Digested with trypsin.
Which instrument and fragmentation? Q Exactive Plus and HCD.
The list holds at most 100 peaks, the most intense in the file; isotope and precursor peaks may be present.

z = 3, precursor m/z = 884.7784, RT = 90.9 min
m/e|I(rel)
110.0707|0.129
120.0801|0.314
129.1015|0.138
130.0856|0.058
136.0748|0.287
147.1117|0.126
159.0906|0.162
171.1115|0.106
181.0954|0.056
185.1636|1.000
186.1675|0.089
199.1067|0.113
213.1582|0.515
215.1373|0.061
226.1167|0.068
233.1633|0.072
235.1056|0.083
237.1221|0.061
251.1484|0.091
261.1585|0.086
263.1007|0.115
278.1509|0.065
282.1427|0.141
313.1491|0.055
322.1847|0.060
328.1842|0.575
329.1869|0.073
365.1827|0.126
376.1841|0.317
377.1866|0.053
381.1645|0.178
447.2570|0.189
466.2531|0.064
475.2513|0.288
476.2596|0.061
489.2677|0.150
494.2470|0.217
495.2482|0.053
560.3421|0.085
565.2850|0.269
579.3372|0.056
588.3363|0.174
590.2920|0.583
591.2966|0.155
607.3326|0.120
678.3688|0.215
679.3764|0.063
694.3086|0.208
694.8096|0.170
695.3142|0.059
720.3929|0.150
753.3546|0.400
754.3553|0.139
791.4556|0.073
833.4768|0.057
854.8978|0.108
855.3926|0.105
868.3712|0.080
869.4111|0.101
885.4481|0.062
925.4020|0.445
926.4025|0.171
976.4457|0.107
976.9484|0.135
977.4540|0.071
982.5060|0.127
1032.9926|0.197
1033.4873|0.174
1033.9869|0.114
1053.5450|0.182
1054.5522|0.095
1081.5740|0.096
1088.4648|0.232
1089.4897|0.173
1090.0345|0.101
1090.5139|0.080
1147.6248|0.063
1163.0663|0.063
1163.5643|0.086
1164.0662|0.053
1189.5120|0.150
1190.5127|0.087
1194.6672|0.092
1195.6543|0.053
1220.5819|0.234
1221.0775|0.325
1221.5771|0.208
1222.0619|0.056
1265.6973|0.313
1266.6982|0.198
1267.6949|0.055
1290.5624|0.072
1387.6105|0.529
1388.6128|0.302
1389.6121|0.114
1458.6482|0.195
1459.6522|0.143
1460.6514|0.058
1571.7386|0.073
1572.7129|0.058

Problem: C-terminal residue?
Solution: Residue: lysine (K).

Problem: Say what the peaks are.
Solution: 147.11 y1 +K; 278.15 y2 +M; 365.18 y3 +S; 590.29 y5 +PQ; 753.35 y6 +Y; 925.40 y8 +GD; 1088.46 y9 +Y; 1189.51 y10 +T; 1290.56 y11 +T; 1387.61 y12 +P; 694.31 y12++; 1458.65 y13 +A; 1571.74 y14 +L; 854.90 y15++ +H; 976.45 y17++ +GW; 1032.99 y18++ +L; 1163.07 y20++ +FI; 1220.58 y21++ +D; 213.16 b2 +VL; 328.18 b3 +D; 475.25 b4 +F; 588.34 b5 +I; 1081.57 b9; 1194.67 b10 +L; 1265.70 b11 +A; 129.10 y1-H2O; 130.09 y1-NH3; 185.16 a2; 447.26 a4; 560.34 a5; 171.11 int LG; 181.10 int PT-H2O; 199.11 int PT; 226.12 int PQ; 233.16 int FI-CO; 235.11 int DF-CO; 251.15 int HL; 261.16 int FI; 263.10 int DF; 313.15 int PQS; 322.18 int HLA; 376.18 int LDF; 381.16 int GWH; 489.27 int LDFI; 494.25 int LGWH; 110.07 H immonium; 120.08 F immonium; 136.07 Y immonium; 159.09 W immonium; 186.17 a2 iso1; 329.19 b3 iso1; 377.19 int LDF iso1; 495.25 int LGWH iso1; 591.30 y5 iso1; 694.81 y12++ iso1; 695.31 y12++ iso2; 754.36 y6 iso1; 855.39 y15++ iso1; 926.40 y8 iso1; 976.95 y17++ iso1; 977.45 y17++ iso2; 1033.49 y18++ iso1; 1033.99 y18++ iso2; 1163.56 y20++ iso1; 1164.07 y20++ iso2; 1190.51 y10 iso1; 1221.08 y21++ iso1; 1221.58 y21++ iso2; 1266.70 b11 iso1; 1267.69 b11 iso2; 1388.61 y12 iso1; 1389.61 y12 iso2; 1459.65 y13 iso1; 1460.65 y13 iso2

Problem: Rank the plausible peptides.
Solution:
* VLDFILGWHLAPTTYGDYPQSMK - near certain

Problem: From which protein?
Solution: Beta-D-glucopyranosyl abscisate beta-glucosidase (BGLU18, Q9SE50), residues 299 to 321 (shared; other genes: 2).

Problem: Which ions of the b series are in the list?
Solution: b2, b3, b4, b5, b9, b10 and b11.